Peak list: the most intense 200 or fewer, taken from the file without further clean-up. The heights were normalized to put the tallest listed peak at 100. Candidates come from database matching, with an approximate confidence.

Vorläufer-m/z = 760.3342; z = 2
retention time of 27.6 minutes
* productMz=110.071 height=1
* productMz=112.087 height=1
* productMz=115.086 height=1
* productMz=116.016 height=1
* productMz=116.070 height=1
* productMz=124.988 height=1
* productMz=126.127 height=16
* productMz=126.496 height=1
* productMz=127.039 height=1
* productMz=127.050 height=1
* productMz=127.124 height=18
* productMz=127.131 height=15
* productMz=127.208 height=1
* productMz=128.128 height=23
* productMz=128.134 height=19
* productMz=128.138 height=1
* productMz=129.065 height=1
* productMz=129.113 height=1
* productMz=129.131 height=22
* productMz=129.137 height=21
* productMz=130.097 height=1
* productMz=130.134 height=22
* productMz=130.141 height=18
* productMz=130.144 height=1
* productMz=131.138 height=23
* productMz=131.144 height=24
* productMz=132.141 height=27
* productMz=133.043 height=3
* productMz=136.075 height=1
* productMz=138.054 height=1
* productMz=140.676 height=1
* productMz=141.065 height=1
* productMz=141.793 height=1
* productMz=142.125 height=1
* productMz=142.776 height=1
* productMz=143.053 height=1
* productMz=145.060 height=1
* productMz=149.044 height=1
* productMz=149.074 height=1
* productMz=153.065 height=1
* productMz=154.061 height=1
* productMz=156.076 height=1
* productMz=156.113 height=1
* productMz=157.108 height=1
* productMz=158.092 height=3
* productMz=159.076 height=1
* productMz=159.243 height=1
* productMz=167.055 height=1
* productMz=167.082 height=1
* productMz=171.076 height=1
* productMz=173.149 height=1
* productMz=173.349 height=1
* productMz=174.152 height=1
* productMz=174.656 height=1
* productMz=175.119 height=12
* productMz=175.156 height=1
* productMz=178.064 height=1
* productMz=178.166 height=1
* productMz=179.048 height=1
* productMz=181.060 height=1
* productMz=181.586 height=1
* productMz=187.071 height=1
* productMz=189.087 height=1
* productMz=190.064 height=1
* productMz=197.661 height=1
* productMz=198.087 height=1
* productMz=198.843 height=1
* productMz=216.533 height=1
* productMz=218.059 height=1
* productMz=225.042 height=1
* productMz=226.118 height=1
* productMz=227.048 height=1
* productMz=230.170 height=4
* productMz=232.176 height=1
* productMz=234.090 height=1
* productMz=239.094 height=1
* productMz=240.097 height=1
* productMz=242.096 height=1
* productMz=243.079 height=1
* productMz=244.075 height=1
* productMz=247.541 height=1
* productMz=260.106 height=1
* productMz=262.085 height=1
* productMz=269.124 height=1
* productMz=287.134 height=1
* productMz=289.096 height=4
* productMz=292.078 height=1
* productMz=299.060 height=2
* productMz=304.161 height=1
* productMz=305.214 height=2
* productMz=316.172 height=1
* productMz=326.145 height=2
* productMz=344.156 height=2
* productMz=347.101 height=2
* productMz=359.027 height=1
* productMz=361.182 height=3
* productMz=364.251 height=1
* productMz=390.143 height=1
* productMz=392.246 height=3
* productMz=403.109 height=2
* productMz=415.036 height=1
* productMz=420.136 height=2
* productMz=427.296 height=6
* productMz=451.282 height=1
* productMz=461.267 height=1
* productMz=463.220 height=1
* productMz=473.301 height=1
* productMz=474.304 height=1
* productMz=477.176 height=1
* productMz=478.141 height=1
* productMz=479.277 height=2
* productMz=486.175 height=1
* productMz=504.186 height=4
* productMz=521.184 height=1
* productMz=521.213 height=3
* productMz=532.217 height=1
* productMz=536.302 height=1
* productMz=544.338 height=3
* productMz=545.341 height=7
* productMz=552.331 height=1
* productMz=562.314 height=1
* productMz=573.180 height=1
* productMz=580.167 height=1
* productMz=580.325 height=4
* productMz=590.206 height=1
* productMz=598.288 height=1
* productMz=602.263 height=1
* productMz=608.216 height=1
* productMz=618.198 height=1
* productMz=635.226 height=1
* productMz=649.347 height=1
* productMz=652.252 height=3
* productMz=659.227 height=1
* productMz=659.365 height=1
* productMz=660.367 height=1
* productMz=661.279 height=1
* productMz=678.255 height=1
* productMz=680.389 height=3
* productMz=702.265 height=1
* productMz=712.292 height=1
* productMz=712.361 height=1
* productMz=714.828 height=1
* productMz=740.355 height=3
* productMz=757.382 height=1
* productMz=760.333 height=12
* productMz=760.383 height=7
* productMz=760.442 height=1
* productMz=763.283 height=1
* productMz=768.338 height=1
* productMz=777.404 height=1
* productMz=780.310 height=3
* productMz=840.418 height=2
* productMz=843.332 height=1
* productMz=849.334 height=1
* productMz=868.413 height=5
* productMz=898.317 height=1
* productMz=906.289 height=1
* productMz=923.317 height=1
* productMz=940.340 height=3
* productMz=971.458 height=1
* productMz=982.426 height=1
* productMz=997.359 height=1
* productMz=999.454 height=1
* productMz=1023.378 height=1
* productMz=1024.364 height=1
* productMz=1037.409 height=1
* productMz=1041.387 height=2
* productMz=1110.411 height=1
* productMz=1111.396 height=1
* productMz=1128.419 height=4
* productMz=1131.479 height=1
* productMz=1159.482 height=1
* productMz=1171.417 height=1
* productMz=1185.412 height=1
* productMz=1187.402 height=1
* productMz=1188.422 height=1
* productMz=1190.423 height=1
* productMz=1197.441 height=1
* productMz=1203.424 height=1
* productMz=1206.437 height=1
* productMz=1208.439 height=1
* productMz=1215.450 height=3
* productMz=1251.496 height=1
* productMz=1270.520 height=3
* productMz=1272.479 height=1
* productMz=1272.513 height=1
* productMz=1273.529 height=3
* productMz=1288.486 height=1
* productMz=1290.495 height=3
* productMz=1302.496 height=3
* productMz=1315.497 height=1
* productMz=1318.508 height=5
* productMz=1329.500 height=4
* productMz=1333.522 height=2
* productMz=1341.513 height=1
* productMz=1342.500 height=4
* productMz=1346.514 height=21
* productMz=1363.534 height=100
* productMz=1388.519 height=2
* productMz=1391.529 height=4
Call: (+304.21)-SSTC(+57.02)QMC(+57.02)GER
Assignment confidence: 99%
Elemental formula: C51[13C]7H99N17[15N]2O22S3
Error: -0.7 ppm
Matched intensity: 58%
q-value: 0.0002
Protein match: Tetraspanin-31 (Tspan31, Q9CQ88)
Position in protein: 154-163
Taxon: Mus musculus
Measured neutral mass: 1518.654 Da
Order not shown by the fragments: none
Matched peaks: [(112.087, "imm(R-NH3)"), (126.127, "tag reporter"), (127.124, "tag reporter"), (127.131, "tag reporter"), (128.128, "tag reporter"), (128.134, "tag reporter"), (128.138, "tag reporter"), (129.113, "imm(R)"), (129.131, "tag reporter"), (129.137, "tag reporter"), (130.134, "tag reporter"), (130.141, "tag reporter"), (130.144, "tag reporter"), (131.138, "tag reporter"), (131.144, "tag reporter"), (132.141, "tag reporter"), (133.043, "imm(C(cam))"), (157.108, "y(1)-H2O"), (158.092, "y(1)-NH3"), (175.119, "y(1)"), (287.134, "y(2)-NH3"), (304.161, "y(2)"), (305.214, "whole tag"), (344.156, "y(3)-NH3"), (347.101, "int. C(+57.02)GE"), (361.182, "y(3)"), (364.251, "a(1)"), (390.143, "int. TC(+57.02)Q"), (392.246, "b(1)"), (420.136, "int. C(+57.02)QM"), (451.282, "a(2)"), (461.267, "b(2)-H2O"), (477.176, "int. STC(+57.02)Q"), (478.141, "int. MC(+57.02)GE"), (479.277, "b(2)"), (504.186, "y(4)-NH3"), (521.184, "int. TC(+57.02)QM"), (521.213, "y(4)"), (552.331, "a(3)"), (562.314, "b(3)-H2O"), (580.167, "int. C(+57.02)QMC(+57.02)"), (580.325, "b(3)"), (635.226, "y(5)-NH3"), (652.252, "y(5)"), (712.361, "a(4)"), (740.355, "b(4)"), (760.333, "p²⁺"), (763.283, "y(6)-NH3"), (780.310, "y(6)"), (840.418, "a(5)"), (868.413, "b(5)"), (923.317, "y(7)-NH3"), (940.340, "y(7)"), (971.458, "a(6)"), (982.426, "b(6)-NH3"), (999.454, "b(6)"), (1023.378, "y(8)-H2O"), (1024.364, "y(8)-NH3"), (1041.387, "y(8)"), (1110.411, "y(9)-H2O"), (1111.396, "y(9)-NH3"), (1128.419, "y(9)"), (1159.482, "b(7)")]

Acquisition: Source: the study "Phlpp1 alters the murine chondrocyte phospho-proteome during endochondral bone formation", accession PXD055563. organism=Mus musculus. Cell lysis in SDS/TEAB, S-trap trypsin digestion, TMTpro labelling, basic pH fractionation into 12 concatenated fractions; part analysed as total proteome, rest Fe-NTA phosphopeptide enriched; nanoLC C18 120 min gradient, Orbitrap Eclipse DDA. Sample details: material: chondrocytes; extract: total protein (unenriched); fraction: 03. Enzymatic digestion was performed using trypsin.